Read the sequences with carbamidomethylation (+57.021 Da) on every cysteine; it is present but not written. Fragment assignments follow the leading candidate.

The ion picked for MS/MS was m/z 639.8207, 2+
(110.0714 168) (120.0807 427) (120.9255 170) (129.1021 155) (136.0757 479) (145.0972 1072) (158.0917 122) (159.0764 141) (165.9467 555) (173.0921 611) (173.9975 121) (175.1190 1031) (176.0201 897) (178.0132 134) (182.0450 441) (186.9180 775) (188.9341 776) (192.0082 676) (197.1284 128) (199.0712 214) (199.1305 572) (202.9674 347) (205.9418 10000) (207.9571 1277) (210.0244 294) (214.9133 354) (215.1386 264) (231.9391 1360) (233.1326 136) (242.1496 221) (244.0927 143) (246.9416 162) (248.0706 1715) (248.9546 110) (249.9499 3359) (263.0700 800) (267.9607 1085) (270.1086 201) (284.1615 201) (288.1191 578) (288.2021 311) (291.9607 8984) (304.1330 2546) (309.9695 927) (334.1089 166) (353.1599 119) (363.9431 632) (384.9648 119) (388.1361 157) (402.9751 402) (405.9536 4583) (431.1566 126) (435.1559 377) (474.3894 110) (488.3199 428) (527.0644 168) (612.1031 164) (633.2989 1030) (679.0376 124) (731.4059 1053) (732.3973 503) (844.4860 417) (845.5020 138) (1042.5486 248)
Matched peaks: [(175.1190, "y1 +R"), (288.2021, "y2 +L"), (488.3199, "y4 +SI"), (731.4059, "y6 +NE"), (844.4860, "y7 +I"), (173.0921, "b2 +TA"), (288.1191, "b3 +D"), (435.1559, "b4 +M[+15.9949]"), (158.0917, "y1-17"), (1042.5486, "y9-64"), (270.1086, "b3-18"), (145.0972, "a2")]
Ranked matches:
1) TADM[+15.9949]INESILR (good, 90%)
Mods: oxidation on M4 | Elemental formula: C52H91N15O20S | Mass error: -1.3 ppm | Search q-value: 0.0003 | Precursor neutral mass: 1277.627 Da

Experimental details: The sample was prepared from Synechococcus elongatus PCC 7942 = FACHB-805. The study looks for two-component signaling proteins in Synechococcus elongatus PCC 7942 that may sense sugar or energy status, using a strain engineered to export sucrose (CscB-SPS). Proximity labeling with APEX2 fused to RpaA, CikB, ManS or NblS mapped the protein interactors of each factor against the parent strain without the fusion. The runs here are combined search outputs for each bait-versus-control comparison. Experimental condition: strain: PCC 7942; material: cells; genotype: sucrose export strain (CscB-SPS); extract: streptavidin-enriched biotinylated proteins; comparison: RpaA-APEX2 bait versus parent strain without fusion. Enzymatic digestion was performed using trypsin. These spectra were measured on Q Exactive. Charge deconvolution was applied to those fragments whose charge was readable.